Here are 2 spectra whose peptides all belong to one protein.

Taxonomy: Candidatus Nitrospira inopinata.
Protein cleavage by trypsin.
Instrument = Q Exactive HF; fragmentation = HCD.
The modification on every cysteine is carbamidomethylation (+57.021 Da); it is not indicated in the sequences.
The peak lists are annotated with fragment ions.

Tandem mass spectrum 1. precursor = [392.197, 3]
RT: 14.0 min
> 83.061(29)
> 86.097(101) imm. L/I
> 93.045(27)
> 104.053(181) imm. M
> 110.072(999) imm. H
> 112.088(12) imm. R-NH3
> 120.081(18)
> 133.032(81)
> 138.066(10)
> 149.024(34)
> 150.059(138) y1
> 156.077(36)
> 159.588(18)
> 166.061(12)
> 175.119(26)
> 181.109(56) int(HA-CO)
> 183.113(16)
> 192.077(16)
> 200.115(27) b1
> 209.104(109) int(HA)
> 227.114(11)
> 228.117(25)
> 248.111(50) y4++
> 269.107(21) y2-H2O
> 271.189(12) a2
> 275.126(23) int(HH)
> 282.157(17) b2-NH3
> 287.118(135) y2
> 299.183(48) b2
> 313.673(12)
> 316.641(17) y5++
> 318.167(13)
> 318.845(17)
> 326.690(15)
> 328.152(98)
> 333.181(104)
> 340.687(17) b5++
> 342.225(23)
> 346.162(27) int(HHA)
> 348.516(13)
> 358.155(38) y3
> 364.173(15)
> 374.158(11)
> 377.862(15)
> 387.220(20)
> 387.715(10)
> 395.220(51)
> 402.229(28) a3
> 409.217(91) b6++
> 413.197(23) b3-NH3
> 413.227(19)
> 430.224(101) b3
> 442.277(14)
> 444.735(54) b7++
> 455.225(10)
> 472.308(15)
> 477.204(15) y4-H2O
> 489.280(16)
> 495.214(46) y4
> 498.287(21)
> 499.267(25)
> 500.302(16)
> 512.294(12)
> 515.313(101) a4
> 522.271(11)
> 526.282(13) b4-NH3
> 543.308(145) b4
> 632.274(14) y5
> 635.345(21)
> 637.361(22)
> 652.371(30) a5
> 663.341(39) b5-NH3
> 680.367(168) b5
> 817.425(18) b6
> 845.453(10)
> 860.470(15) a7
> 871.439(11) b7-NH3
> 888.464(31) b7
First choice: (carb)-RVMLHHAHM [highly likely, 90%]

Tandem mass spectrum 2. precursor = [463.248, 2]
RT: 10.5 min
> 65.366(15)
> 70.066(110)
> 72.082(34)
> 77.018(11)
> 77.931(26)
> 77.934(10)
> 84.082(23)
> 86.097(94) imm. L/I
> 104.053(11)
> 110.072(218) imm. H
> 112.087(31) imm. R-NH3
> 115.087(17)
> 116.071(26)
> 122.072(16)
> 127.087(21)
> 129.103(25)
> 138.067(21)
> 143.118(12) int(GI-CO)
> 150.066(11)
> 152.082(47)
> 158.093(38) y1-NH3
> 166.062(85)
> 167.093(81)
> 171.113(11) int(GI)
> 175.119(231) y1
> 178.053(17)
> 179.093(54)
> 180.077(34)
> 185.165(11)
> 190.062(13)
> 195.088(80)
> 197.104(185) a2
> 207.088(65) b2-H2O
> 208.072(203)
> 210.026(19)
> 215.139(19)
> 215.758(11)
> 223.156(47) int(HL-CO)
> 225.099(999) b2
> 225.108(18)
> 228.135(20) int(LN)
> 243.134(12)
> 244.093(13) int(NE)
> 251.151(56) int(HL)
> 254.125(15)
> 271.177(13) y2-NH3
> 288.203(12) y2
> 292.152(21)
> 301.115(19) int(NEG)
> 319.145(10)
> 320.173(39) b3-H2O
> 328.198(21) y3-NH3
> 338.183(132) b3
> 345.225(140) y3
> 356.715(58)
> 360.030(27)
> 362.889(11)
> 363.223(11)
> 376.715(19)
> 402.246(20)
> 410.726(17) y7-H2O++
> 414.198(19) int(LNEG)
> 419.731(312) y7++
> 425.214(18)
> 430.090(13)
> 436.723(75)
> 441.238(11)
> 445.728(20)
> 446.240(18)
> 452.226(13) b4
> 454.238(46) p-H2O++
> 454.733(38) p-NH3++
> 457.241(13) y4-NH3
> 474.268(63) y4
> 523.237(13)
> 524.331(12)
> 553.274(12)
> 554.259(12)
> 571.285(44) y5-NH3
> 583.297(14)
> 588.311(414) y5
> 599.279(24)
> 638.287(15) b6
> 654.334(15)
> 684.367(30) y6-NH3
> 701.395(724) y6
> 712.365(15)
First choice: SHLNEGIR [almost certain, 99%]

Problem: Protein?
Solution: Putative ABC-type transport system, ATPase and permease component (NITINOP_0489, A0A0S4KQ57).

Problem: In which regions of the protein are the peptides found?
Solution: SHLNEGIR (338-345), RVMLHHAHM (550-558).

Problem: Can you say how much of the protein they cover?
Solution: 3%, that is 17 of 558 residues.